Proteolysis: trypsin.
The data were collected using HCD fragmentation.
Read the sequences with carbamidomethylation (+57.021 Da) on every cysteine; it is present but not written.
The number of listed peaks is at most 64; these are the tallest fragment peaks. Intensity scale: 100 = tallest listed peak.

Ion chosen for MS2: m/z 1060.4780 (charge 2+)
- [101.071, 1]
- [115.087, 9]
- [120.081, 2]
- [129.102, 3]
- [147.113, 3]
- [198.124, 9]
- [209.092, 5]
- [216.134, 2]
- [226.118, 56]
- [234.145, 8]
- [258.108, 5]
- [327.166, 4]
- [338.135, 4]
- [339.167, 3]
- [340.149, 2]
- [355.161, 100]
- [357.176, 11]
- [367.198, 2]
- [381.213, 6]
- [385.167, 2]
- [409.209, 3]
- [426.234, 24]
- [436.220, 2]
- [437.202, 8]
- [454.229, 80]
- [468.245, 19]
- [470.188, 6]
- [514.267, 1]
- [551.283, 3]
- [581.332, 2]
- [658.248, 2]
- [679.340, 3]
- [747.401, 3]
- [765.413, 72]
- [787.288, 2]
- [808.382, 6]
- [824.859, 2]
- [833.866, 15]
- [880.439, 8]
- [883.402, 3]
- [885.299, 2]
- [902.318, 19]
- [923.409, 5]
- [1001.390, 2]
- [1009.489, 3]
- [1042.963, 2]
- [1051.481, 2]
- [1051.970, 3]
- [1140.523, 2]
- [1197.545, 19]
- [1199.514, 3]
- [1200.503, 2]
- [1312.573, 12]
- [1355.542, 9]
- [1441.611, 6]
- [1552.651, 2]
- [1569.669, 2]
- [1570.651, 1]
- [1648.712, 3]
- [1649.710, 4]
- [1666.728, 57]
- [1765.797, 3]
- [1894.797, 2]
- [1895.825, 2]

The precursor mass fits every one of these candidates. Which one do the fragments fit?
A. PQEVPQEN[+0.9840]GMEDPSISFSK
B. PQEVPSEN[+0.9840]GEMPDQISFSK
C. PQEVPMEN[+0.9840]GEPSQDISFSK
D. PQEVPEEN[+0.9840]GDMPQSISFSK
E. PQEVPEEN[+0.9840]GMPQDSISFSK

Candidate A. Looking at matched b and y ions, we get 25 for A, 14 for B, 14 for C, 14 for D and 14 for E.

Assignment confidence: 99%
Interpreted peaks: y1 at 147.113 | y2 at 234.145 | y3 at 381.213 | y4 at 468.245 | y5 at 581.332 | y7 at 765.413 | y8 at 880.439 | y9 at 1009.489 | y10 at 1140.523 | y11 at 1197.545 | y12 at 1312.573 | y13 at 1441.611 | y14 at 1569.669 | y15 at 1666.728 | y15^2+ at 833.866 | y16 at 1765.797 | y16^2+ at 883.402 | b2 at 226.118 | b3 at 355.161 | b4 at 454.229 | b5 at 551.283 | b6 at 679.340 | b7 at 808.382 | b8 at 923.409 | b12 at 1355.542 | y1-H2O at 129.102 | y2-H2O at 216.134 | y7-H2O at 747.401 | y14-NH3 at 1552.651 | y15-H2O at 1648.712 | y15-NH3 at 1649.710 | y15-H2O^2+ at 824.859 | b2-NH3 at 209.092 | b3-NH3 at 338.135 | b4-H2O at 436.220 | b4-NH3 at 437.202 | a2 at 198.124 | a3 at 327.166 | a4 at 426.234 | precursor-H2O^2+ at 1051.481 | precursor-NH3^2+ at 1051.970 | internal-QE at 258.108 | internal-QEV-H2O at 339.167 | internal-QEV at 357.176 | internal-PQEN[+0.9840] at 470.188 | internal-PQEN[+0.9840]GM at 658.248 | imm. Q at 101.071 | imm. F at 120.081